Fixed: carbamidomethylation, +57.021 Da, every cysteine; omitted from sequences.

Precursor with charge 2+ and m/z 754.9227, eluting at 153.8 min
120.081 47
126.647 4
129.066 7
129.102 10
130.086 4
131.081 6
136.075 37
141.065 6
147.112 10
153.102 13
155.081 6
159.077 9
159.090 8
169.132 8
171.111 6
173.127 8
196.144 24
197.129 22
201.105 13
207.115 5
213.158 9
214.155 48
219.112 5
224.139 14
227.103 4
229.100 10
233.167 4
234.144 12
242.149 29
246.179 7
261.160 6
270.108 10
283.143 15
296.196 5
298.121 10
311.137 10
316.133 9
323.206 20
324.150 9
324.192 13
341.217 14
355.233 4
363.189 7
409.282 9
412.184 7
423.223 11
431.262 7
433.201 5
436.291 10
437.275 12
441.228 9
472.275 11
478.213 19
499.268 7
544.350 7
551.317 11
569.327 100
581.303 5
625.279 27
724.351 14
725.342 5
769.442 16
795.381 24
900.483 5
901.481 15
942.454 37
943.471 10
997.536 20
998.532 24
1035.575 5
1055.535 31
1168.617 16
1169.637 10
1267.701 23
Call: QIVLLFAVFDESK
Est. probability: 99%
Could also be: -
PTMs: none | Monoisotopic mass: 1507.8286 Da | Bond coverage: 11 of 12 | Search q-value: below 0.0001 | From protein: Coagulation factor V (F5, P12259) | Position in protein: 210-222 | Organism: Homo sapiens | Residues whose order the peaks leave open: Q1-I2
Peak annotations: 214.155 a2, 120.081 immonium F, 942.454 y8, 1055.535 y9, 242.149 b2, 625.279 y5, 795.381 y7, 1267.701 y11, 323.206 b3-H2O, 478.213 y4, 1168.617 y10, 341.217 b3, 224.139 b2-H2O, 724.351 y6, 324.192 b3-NH3, 437.275 b4-NH3, 234.144 y2, 129.102 y1-H2O, 147.112 y1, 436.291 b4-H2O, 213.158 int IV, 431.262 int LFAV, 363.189 y3, 171.111 int AV, 261.160 int LF, 219.112 int FA, 130.086 y1-NH3
Another precursor seems to contribute: GTEAAGAMFLEAIPMSIPPEVK, charge 3, m/z 753.72; its peaks: 159.077 b2, 246.179 y2, 472.275 y4, 569.327 y5, 769.442 y7, 900.483 y8, 997.536 y9

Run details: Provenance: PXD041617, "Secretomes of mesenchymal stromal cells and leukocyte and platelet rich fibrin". The sample originates from Homo sapiens. Sample conditions: material: L-PRF conditioned medium; extract: conditioned medium, 3 kDa ultrafiltration. Proteolysis: trypsin. For these measurements the instrument was LTQ Orbitrap Elite and fragmentation was done by HCD.